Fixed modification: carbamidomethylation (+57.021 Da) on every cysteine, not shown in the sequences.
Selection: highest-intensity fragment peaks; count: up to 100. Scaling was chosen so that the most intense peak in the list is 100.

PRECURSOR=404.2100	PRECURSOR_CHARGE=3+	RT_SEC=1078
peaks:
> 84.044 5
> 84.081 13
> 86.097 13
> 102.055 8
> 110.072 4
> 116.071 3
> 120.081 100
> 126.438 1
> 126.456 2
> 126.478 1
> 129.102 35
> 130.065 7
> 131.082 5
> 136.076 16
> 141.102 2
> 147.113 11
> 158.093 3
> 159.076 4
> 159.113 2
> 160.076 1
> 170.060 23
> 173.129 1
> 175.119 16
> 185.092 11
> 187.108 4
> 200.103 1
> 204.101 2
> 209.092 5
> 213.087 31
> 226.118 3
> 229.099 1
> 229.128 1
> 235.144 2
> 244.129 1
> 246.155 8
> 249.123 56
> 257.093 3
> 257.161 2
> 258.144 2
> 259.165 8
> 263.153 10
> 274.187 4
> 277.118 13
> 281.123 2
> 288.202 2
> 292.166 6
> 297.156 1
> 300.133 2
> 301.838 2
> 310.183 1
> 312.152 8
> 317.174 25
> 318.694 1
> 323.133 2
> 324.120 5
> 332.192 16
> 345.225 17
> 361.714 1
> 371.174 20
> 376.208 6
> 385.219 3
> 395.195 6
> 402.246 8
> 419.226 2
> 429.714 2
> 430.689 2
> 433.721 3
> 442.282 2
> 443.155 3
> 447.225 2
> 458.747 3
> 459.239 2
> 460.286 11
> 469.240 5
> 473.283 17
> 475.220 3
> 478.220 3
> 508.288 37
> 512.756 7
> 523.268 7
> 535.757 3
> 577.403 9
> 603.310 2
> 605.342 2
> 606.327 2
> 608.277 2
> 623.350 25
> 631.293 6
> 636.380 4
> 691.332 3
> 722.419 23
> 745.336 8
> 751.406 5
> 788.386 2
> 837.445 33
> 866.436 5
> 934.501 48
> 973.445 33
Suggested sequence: FEPDVYKGQK
Confidence in the match: near certain, 99%
Mods: none | Formula: C56H83N13O17 | Error: +4.3 ppm | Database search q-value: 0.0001 | Measured neutral mass: 1209.608 Da | Order not fixed by the main ion series: F1-E2, G8-Q9
Peaks accounted for: Imm-E-H2O (84.044), Imm-K-NH3 (84.081), Imm-E (102.055), Imm-F (120.081), y1-H2O (129.102), Imm-Y (136.076), y1 (147.113), int(PD-CO) (185.092), int(PD) (213.087), a2 (249.123), y2-H2O (257.161), y2-NH3 (258.144), b2 (277.118), int(YK) (292.166), y3 (332.192), y6++ (361.714), y7++ (419.226), y8-H2O++ (458.747), y8-NH3++ (459.239), y4 (460.286), int(PDVY) (475.220), y9-H2O++ (523.268), int(PDVYK) (603.310), y5-NH3 (606.327), y5 (623.350), y6 (722.419), y7 (837.445), y8 (934.501)
Likely co-fragmented peptide: WSADDKYVAR [z=3] - y1 (175.119), y2 (246.155), y3 (345.225), y4 (508.288), y5 (636.380), y6 (751.406), y7 (866.436)

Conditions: This one is from Sordaria macrospora. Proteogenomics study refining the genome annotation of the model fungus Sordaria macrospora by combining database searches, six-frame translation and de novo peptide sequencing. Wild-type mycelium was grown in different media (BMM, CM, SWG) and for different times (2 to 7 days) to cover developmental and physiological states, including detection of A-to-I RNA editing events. The sample: strain: R19027 (wild type); genotype: wild type; genome: PRJNA391581; material: mycelium; time: 7 days; medium: BMM liquid medium; method: trypsin digestion, pH 8. Cleavage enzyme: trypsin.